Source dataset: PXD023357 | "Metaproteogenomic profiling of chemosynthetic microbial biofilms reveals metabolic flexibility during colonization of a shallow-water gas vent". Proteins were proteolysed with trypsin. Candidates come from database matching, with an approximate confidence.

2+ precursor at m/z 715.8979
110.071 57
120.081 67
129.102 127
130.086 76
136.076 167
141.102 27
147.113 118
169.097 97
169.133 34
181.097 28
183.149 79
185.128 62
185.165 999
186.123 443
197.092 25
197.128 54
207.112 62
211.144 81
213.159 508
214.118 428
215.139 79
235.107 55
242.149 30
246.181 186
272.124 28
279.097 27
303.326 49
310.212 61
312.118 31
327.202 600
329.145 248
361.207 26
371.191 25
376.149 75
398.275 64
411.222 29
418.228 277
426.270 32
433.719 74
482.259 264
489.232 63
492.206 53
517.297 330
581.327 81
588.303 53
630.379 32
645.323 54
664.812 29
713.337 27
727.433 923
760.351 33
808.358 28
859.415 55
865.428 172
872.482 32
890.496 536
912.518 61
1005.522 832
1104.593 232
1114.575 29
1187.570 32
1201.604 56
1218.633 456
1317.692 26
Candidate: LVNVDYPIVGDVK - 99%
Modified residues: none
Chemical formula: C66H107N15O20
Calculated monoisotopic mass: 1429.7817 Da
Fragment ions:
110.071 57 none
120.081 67 none
129.102 127 y1-H2O
130.086 76 y1-NH3
136.076 167 immonium Y
141.102 27 none
147.113 118 y1
169.097 97 none
169.133 34 none
181.097 28 none
183.149 79 internal PI-CO
185.128 62 none
185.165 999 a2
186.123 443 internal VN-CO
197.092 25 none
197.128 54 none
207.112 62 none
211.144 81 internal PI
213.159 508 b2
214.118 428 internal VN
215.139 79 none
235.107 55 none
242.149 30 none
246.181 186 y2
272.124 28 internal VGD
279.097 27 internal DY
303.326 49 none
310.212 61 internal PIV
312.118 31 none
327.202 600 b3
329.145 248 internal NVD
361.207 26 y3
371.191 25 internal VGDV
376.149 75 internal DYP
398.275 64 a4
411.222 29 none
418.228 277 y4
426.270 32 b4
433.719 74 none
482.259 264 internal PIVGD
489.232 63 internal DYPI
492.206 53 internal NVDY
517.297 330 y5
581.327 81 internal PIVGDV
588.303 53 none
630.379 32 y6
645.323 54 none
664.812 29 none
713.337 27 none
727.433 923 y7
760.351 33 none
808.358 28 none
859.415 55 none
865.428 172 none
872.482 32 y8-H2O
890.496 536 y8
912.518 61 none
1005.522 832 y9
1104.593 232 y10
1114.575 29 none
1187.570 32 none
1201.604 56 y11-NH3
1218.633 456 y11
1317.692 26 y12